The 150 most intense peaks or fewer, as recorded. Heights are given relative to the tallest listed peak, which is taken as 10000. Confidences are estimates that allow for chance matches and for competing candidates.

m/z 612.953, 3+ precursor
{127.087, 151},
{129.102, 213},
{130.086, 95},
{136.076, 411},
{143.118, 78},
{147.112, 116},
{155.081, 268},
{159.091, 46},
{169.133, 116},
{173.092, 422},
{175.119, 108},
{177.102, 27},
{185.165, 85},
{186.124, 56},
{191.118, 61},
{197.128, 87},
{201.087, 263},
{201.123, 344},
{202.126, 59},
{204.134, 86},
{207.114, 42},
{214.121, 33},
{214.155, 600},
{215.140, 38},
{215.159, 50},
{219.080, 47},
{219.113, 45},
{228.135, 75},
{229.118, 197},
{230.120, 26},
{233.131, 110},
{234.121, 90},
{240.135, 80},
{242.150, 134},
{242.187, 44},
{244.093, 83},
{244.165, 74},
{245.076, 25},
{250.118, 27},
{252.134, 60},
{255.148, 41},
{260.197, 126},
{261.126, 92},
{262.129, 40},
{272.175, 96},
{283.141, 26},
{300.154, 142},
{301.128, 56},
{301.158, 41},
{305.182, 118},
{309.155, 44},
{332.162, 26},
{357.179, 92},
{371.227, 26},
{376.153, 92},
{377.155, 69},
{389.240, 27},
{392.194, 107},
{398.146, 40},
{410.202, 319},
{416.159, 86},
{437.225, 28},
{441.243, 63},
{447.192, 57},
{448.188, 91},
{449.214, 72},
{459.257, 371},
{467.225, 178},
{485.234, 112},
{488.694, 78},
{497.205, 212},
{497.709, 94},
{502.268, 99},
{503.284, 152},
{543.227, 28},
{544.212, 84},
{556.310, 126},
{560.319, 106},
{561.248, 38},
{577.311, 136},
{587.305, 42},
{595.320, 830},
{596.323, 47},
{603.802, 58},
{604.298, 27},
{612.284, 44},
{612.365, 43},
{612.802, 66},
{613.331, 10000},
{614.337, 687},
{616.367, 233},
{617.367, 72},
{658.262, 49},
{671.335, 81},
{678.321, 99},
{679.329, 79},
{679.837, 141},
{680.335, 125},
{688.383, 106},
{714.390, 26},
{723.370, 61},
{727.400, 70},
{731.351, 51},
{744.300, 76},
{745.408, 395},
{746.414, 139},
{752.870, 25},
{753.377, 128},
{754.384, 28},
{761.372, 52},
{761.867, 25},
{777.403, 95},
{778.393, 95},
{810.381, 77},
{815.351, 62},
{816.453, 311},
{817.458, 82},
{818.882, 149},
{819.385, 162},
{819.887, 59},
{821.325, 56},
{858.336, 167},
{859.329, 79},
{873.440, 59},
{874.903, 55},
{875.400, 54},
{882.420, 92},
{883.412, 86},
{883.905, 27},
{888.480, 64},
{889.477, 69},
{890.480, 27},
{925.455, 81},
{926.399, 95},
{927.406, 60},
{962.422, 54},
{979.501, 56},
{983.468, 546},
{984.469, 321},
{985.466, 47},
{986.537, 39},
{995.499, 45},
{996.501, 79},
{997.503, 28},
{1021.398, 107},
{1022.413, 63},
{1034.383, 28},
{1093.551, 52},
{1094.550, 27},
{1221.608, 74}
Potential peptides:
  AEDYHQNYAELNELK: 0.99
PTMs: none; Molecular formula: C80H117N21O29; Theoretical neutral mass: 1835.8326 Da; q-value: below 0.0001; Residues whose order the peaks leave open: none
Assigned peaks: [(173.092, "a2"), (136.076, "imm. Y"), (745.408, "y6"), (816.453, "y7"), (201.087, "b2"), (616.367, "y5"), (129.102, "y1-18"), (858.336, "b7"), (819.385, "y13^2 iso1"), (503.284, "y4"), (818.882, "y13^2"), (679.837, "y11^2"), (746.414, "y6 iso1"), (260.197, "y2"), (680.335, "y11^2 iso1"), (147.112, "y1"), (1021.398, "b8"), (130.086, "y1-17"), (357.179, "int ELN"), (416.159, "int DYH"), (883.412, "y14^2"), (544.212, "int DYHQ"), (817.458, "y7 iso1"), (744.300, "b6"), (1221.608, "y10"), (617.367, "y5 iso1"), (727.400, "y6-18"), (819.887, "y13^2 iso2"), (979.501, "y8"), (1093.551, "y9"), (761.372, "y12^2"), (242.187, "y2-18"), (543.227, "int YHQN"), (1094.550, "y9 iso1"), (389.240, "y3"), (371.227, "y3-18")]

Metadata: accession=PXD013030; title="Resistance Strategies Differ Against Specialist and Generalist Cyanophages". Recorded for this sample: organism: Synechococcus; treatment: cyanophage infection. For digestion, trypsin was used. Instrument: Q Exactive, HCD.